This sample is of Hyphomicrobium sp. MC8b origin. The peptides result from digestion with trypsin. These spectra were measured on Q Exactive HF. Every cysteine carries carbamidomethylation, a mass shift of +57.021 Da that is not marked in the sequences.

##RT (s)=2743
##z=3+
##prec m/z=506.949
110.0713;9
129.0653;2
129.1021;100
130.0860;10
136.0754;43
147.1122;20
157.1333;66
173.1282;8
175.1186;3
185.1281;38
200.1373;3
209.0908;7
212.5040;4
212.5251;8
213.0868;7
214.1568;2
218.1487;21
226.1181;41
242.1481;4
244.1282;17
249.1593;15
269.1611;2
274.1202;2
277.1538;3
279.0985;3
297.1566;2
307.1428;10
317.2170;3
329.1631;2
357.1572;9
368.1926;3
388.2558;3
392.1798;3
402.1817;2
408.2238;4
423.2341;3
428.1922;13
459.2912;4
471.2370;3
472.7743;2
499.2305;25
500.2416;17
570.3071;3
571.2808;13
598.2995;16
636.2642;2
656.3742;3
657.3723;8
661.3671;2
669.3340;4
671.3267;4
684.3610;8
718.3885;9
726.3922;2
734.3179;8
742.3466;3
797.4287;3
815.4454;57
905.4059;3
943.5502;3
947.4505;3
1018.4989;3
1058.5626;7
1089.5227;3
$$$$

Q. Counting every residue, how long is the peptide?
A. 15 amino acid residues.

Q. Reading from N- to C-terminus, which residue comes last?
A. It is lysine (K).

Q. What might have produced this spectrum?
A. LALYDKPGAMAAVAK
ID confidence: 99%

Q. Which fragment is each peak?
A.
mz,ion
129.0653,int(GA)
129.1021,y1-18
130.0860,y1-17
136.0754,immonium Y
147.1122,y1
157.1333,a2
185.1281,b2
200.1373,y2-18
218.1487,y2
226.1181,int(PGA)
242.1481,int(AAV)
244.1282,int(DK)
249.1593,int(LY-28)
274.1202,int(AMA)
277.1538,int(LY)
279.0985,int(YD)
317.2170,y3
357.1572,int(PGAM)
388.2558,y4
392.1798,int(LYD)
408.2238,y9^2
428.1922,int(PGAMA)
459.2912,y5
499.2305,int(PGAMAA)
661.3671,y7
718.3885,y8
815.4454,y9
1058.5626,y11